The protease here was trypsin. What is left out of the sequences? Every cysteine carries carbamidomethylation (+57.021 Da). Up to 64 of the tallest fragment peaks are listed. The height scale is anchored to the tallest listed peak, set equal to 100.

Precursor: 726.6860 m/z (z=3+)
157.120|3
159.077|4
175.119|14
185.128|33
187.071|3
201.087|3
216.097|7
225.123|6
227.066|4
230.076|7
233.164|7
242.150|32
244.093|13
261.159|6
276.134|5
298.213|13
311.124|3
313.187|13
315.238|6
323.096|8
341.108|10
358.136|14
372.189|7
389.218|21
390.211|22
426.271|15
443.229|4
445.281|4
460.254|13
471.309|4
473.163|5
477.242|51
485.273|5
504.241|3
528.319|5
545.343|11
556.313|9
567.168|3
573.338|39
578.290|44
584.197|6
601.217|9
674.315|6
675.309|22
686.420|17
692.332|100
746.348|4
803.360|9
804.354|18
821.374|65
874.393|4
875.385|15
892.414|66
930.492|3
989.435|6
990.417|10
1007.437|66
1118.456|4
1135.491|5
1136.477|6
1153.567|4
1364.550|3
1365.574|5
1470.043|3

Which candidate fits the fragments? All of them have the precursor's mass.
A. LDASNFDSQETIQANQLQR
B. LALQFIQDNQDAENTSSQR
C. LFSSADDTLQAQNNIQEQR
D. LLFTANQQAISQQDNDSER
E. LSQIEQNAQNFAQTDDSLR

B, which is LALQFIQDNQDAENTSSQR.

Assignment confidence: 0.99
What each peak is: 159.077 is int DA-CO; 175.119 is y1; 185.128 is b2; 187.071 is int DA; 201.087 is int AE; 216.097 is int NT; 230.076 is int DN; 233.164 is int FI-CO; 242.150 is int LQ; 244.093 is int QD; 261.159 is int FI; 276.134 is int QF; 298.213 is b3; 313.187 is int ALQ; 358.136 is int QDN; 389.218 is int LQF; 390.211 is y3; 426.271 is b4; 460.254 is int ALQF; 473.163 is int DNQD; 477.242 is y4; 545.343 is a5; 556.313 is b5-NH3; 573.338 is b5; 578.290 is y5; 674.315 is y6-H2O; 675.309 is y6-NH3; 686.420 is b6; 692.332 is y6; 803.360 is y14++; 804.354 is y7-NH3; 821.374 is y7; 874.393 is y8-H2O; 875.385 is y8-NH3; 892.414 is y8; 989.435 is y9-H2O; 990.417 is y9-NH3; 1007.437 is y9; 1118.456 is y10-NH3; 1135.491 is y10; 1364.550 is y12